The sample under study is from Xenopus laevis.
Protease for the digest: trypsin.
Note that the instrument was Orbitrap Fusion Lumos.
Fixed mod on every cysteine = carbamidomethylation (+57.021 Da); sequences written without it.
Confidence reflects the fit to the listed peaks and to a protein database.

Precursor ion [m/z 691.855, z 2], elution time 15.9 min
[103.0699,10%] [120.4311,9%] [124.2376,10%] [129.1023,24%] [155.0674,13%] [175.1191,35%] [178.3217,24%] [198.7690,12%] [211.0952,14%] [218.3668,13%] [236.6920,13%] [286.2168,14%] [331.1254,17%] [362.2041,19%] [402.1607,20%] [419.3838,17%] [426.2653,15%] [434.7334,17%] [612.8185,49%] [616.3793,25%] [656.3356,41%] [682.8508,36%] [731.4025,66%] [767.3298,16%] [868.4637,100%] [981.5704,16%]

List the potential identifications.
ASGGEIHDQSLLR (prob. 99%)

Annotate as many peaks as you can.
y1+ = 175.1191, DQS internal = 331.1254, b5+ = 402.1607, y7++ = 434.7334, y11++ = 612.8185, y5+ = 616.3793, y12++ = 656.3356, precursor-H2O++ = 682.8508, y6+ = 731.4025, b8+ = 767.3298, y7+ = 868.4637

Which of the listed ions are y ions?
y1, y5, y6, y7, y11 and y12.